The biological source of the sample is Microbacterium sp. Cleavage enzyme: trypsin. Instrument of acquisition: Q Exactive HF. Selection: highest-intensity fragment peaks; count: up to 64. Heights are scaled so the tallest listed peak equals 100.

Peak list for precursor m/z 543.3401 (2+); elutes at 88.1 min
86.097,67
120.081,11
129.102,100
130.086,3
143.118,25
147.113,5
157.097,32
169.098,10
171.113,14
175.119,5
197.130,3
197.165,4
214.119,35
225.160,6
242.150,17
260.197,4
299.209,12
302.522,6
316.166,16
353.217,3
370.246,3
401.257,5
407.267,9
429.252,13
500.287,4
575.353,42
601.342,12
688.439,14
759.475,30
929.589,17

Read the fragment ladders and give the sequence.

In neutral form, the 2+ precursor at m/z 543.3401 has a mass of 1084.666 Da.

y ladder, starting at 19.018 for water plus a proton, read from the C-terminus:
y1 147.113: +128.095 = K
y2 260.197: +113.084 = L/I
y3 407.267: +147.070 = F
y5 575.353: +168.086 = a gap consistent with A + P
y6 688.439: +113.086 = L/I
y7 759.475: +71.036 = A
y9 929.589: +170.114 = a gap consistent with A + V, or G + L/I
Difference between MH+ and the last y ion: 156.08 = a gap consistent with R, or G + V

Reading the b ions from the N-terminus, with a proton (1.007) as the start:
b? 157.097: +156.090 = a gap consistent with R, or G + V
b? 214.119: +57.022 = G

Given the precursor mass, the b ion at 214.119 and the y ion at 759.475 break bonds that are 113.09 apart: L/I

Result: {156.090}GLAL{168.086}FLK, incomplete where a mass is shown. Leu and Ile weigh the same, so both are written L.

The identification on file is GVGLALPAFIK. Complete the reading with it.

156.090 Da is GV, whose residues add up to 156.090.
168.086 Da is PA, whose residues add up to 168.090.
Whole peptide: calculated 1084.664 Da, measured 1084.666.

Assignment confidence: confident
Peak assignments: {"86.097": "immonium L/I", "120.081": "immonium F", "129.102": "a2", "130.086": "y1-NH3", "143.118": "internal GL-CO", "147.113": "y1", "157.097": "b2", "169.098": "internal PA", "171.113": "internal GL", "214.119": "b3", "242.150": "internal GLA", "260.197": "y2", "316.166": "internal PAF", "353.217": "internal ALPA", "407.267": "y3", "429.252": "internal LPAF", "575.353": "y5", "688.439": "y6", "759.475": "y7", "929.589": "y9"}